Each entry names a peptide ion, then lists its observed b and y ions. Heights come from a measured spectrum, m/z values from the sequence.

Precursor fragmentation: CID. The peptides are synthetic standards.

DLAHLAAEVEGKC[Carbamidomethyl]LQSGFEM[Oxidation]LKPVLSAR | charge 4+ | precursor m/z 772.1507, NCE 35
321.700 / 4 <y6 2+>, 385.748 / 2 <y7 2+>
411.211 / 2 <b8 2+>, 437.214 / 11 <b4>
446.272 / 4 <y4>, 515.807 / 5 <y9 2+>
525.267 / 2 <b10 2+>, 550.298 / 16 <b5>
574.954 / 2 <b16 3+>, 580.329 / 4 <y10 2+>
617.825 / 4 <b12 2+>, 617.987 / 4 <y16 3+>
621.336 / 12 <b6>, 642.393 / 64 <y6>
642.984 / 25 <b18 3+>, 653.863 / 5 <y11 2+>
660.685 / 5 <y17 3+>, 679.692 / 23 <y18 3+>
682.374 / 9 <y12 2+>, 685.998 / 4 <b19 3+>
692.373 / 9 <b7>, 697.840 / 79 <b13 2+>
722.706 / 9 <y19 3+>, 725.890 / 27 <y13 2+>
735.010 / 7 <b20 3+>, 754.382 / 16 <b14 2+>
755.729 / 16 <y20 3+>, 789.919 / 7 <y14 2+>
798.743 / 4 <y21 3+>, 815.403 / 5 <b22 3+>
818.412 / 4 <b15 2+>, 821.415 / 20 <b8>
822.422 / 38 <y22 3+>, 846.461 / 100 <y15 2+>
847.754 / 7 <b23 3+>, 861.928 / 12 <b16 2+>
880.777 / 4 <b24 3+>, 883.796 / 86 <y24 3+>
890.438 / 4 <b17 2+>, 918.472 / 2 <b25 3+>
920.484 / 16 <b9>, 926.476 / 41 <y16 2+>
929.482 / 39 <y25 3+>, 953.161 / 12 <y26 3+>
963.973 / 5 <b18 2+>, 971.161 / 4 <b27 3+>
990.856 / 4 <y27 3+>, 1019.035 / 9 <y18 2+>
1028.494 / 4 <b19 2+>, 1049.526 / 20 <b10>
1083.556 / 5 <y19 2+>, 1102.012 / 4 <b20 2+>
1106.548 / 5 <b11>, 1158.554 / 7 <b21 2+>
1159.650 / 5 <y10>, 1234.643 / 5 <b12>
1268.649 / 2 <y23 2+>

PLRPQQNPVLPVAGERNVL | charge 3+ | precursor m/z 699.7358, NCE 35
367.245 / 5 <b3>, 417.733 / 9 <b7 2+>
466.259 / 15 <b8 2+>, 477.772 / 41 <y9 2+>
501.314 / 9 <y4>, 515.793 / 56 <b9 2+>
534.314 / 21 <y10 2+>, 572.335 / 96 <b10 2+>
583.848 / 2 <y11 2+>, 592.357 / 2 <b5>
620.862 / 11 <b11 2+>, 630.357 / 5 <y5>
632.375 / 4 <y12 2+>, 670.396 / 20 <b12 2+>
687.378 / 27 <y6>, 689.396 / 6 <y13 2+>
720.415 / 4 <b6>, 734.425 / 5 <b14 2+>
753.425 / 3 <y14 2+>, 758.416 / 18 <y7>
798.946 / 2 <b15 2+>, 817.455 / 2 <y15 2+>
834.458 / 9 <b7>, 857.484 / 4 <y8>
865.981 / 2 <y16 2+>, 876.997 / 8 <b16 2+>
934.018 / 28 <b17 2+>, 944.032 / 3 <y17 2+>
954.537 / 100 <y9>, 983.553 / 22 <b18 2+>
1030.579 / 9 <b9>, 1067.621 / 15 <y10>
1143.663 / 26 <b10>

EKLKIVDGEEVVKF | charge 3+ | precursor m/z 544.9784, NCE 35
166.086 / 12 <y1>, 186.118 / 2 <b3 2+>
197.128 / 2 <y3 2+>, 258.145 / 2 <b2>
294.181 / 15 <y2>, 306.708 / 2 <b5 2+>
311.184 / 2 <y5 2+>, 356.242 / 18 <b6 2+>
371.229 / 5 <b3>, 375.705 / 3 <y6 2+>
393.250 / 11 <y3>, 404.216 / 1 <y7 2+>
413.755 / 24 <b7 2+>, 442.266 / 8 <b8 2+>
461.729 / 6 <y8 2+>, 492.318 / 26 <y4>
499.324 / 14 <b4>, 506.787 / 56 <b9 2+>
511.264 / 6 <y9 2+>, 571.309 / 10 <b10 2+>
612.408 / 17 <b5>, 620.843 / 35 <b11 2+>
621.361 / 44 <y5>, 631.853 / 11 <y11 2+>
670.377 / 47 <b12 2+>, 688.395 / 2 <y12 2+>
711.476 / 16 <b6>, 734.424 / 100 <b13 2+>
750.403 / 7 <y6>, 752.443 / 10 <y13 2+>
807.425 / 20 <y7>, 826.503 / 13 <b7>
883.525 / 2 <b8>, 922.452 / 9 <y8>
1012.567 / 3 <b9>, 1021.520 / 3 <y9>
1141.610 / 2 <b10>, 1240.678 / 4 <b11>
1339.747 / 4 <b12>

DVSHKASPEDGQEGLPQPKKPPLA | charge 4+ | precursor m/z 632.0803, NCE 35
215.103 / 3 <b2>, 375.747 / 4 <y7 2+>
397.245 / 9 <y4>, 411.709 / 1 <b8 2+>
439.194 / 2 <b4>, 468.273 / 2 <y13 3+>
476.230 / 10 <b9 2+>, 479.880 / 2 <b14 3+>
488.303 / 18 <y9 2+>, 525.340 / 6 <y5>
533.744 / 13 <b10 2+>, 544.845 / 4 <y10 2+>
562.254 / 4 <b11 2+>, 567.289 / 3 <b5>
568.637 / 2 <y16 3+>, 573.356 / 45 <y11 2+>
600.988 / 12 <y17 3+>, 638.326 / 20 <b6>
690.805 / 10 <b13 2+>, 696.376 / 10 <y20 3+>
701.906 / 8 <y13 2+>, 710.359 / 4 <b20 3+>
719.316 / 5 <b14 2+>, 725.358 / 10 <b7>
730.417 / 31 <y14 2+>, 742.062 / 12 <y21 3+>
742.710 / 7 <b21 3+>, 750.487 / 18 <y7>
771.073 / 100 <y22 3+>, 775.858 / 13 <b15 2+>
787.930 / 27 <y15 2+>, 852.452 / 7 <y16 2+>
878.546 / 1 <y8>, 888.413 / 2 <b17 2+>
900.978 / 6 <y17 2+>, 944.494 / 3 <y18 2+>
951.453 / 3 <b9>, 975.599 / 6 <y9>
980.013 / 6 <y19 2+>, 1044.060 / 3 <y20 2+>
1066.480 / 2 <b10>, 1123.501 / 1 <b11>

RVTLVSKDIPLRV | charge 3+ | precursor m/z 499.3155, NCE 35
242.666 / 4 <y4 2+>, 299.208 / 1 <y5 2+>
328.708 / 2 <b6 2+>, 357.224 / 6 <b3>
387.271 / 3 <y3>, 392.756 / 4 <b7 2+>
420.769 / 10 <y7 2+>, 450.269 / 55 <b8 2+>
464.285 / 8 <y8 2+>, 470.309 / 18 <b4>
484.324 / 100 <y4>, 506.811 / 13 <b9 2+>
555.338 / 2 <b10 2+>, 569.377 / 52 <b5>
570.361 / 17 <y10 2+>, 597.408 / 31 <y5>
611.880 / 2 <b11 2+>, 620.885 / 1 <y11 2+>
656.409 / 32 <b6>, 670.419 / 2 <y12 2+>
689.930 / 25 <b12 2+>, 712.435 / 56 <y6>
784.504 / 6 <b7>, 840.530 / 3 <y7>
899.531 / 3 <b8>, 927.562 / 3 <y8>

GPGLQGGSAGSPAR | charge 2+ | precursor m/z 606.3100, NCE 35
175.119 / 3 <y1>, 212.103 / 6 <b3>
323.169 / 15 <y7 2+>, 325.187 / 15 <b4>
343.209 / 16 <y3>, 351.680 / 2 <y8 2+>
380.191 / 5 <y9 2+>, 430.241 / 8 <y4>
444.220 / 6 <y10 2+>, 453.246 / 15 <b5>
487.262 / 26 <y5>, 500.762 / 6 <y11 2+>
510.267 / 6 <b6>, 529.273 / 20 <y12 2+>
558.299 / 28 <y6>, 567.289 / 14 <b7>
577.799 / 35 <y13 2+>, 645.331 / 12 <y7>
654.321 / 7 <b8>, 702.353 / 20 <y8>
725.358 / 11 <b9>, 759.374 / 100 <y9>
782.379 / 4 <b10>, 869.411 / 9 <b11>
887.433 / 71 <y10>, 1000.517 / 3 <y11>
1037.501 / 4 <b13>, 1057.538 / 8 <y12>

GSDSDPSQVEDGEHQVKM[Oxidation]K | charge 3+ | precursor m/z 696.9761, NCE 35
260.088 / 1 <b3>, 347.120 / 2 <b4>
462.147 / 11 <b5>, 486.750 / 3 <y8 2+>
544.264 / 1 <y9 2+>, 608.785 / 2 <y10 2+>
649.370 / 9 <y5>, 658.319 / 3 <y11 2+>
765.865 / 3 <y13 2+>, 814.391 / 100 <y14 2+>
871.904 / 21 <y15 2+>, 873.358 / 6 <b9>
915.472 / 23 <y7>, 972.934 / 21 <y17 2+>

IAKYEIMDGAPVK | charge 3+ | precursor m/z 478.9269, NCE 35
147.113 / 1 <y1>, 157.115 / 4 <b3 2+>
185.128 / 11 <b2>, 246.181 / 1 <y2>
293.663 / 7 <y6 2+>, 303.168 / 1 <b5 2+>
313.223 / 3 <b3>, 343.234 / 13 <y3>
359.184 / 53 <y7 2+>, 414.271 / 8 <y4>
415.726 / 7 <y8 2+>, 425.231 / 29 <b7 2+>
471.293 / 26 <y5>, 511.255 / 4 <b9 2+>
546.773 / 2 <b10 2+>, 561.779 / 6 <y10 2+>
586.320 / 100 <y6>, 595.300 / 5 <b11 2+>
605.329 / 19 <b5>, 625.826 / 59 <y11 2+>
644.834 / 2 <b12 2+>, 661.345 / 74 <y12 2+>
717.360 / 33 <y7>, 718.413 / 56 <b6>
830.444 / 2 <y8>, 849.454 / 7 <b7>
1122.550 / 1 <y10>

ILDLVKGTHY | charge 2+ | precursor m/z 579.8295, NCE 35
182.081 / 8 <y1>, 227.175 / 11 <b2>
303.156 / 1 <y5 2+>, 319.140 / 24 <y2>
341.729 / 2 <b6 2+>, 342.202 / 21 <b3>
352.690 / 3 <y6 2+>, 370.239 / 2 <b7 2+>
409.232 / 5 <y7 2+>, 420.188 / 2 <y3>
420.763 / 3 <b8 2+>, 455.286 / 6 <b4>
466.745 / 49 <y8 2+>, 477.209 / 17 <y4>
489.293 / 100 <b9 2+>, 523.287 / 29 <y9 2+>
554.355 / 11 <b5>, 605.304 / 22 <y5>
704.373 / 21 <y6>, 739.471 / 2 <b7>
817.457 / 9 <y7>, 840.519 / 74 <b8>
932.484 / 39 <y8>, 977.578 / 13 <b9>
1045.568 / 3 <y9>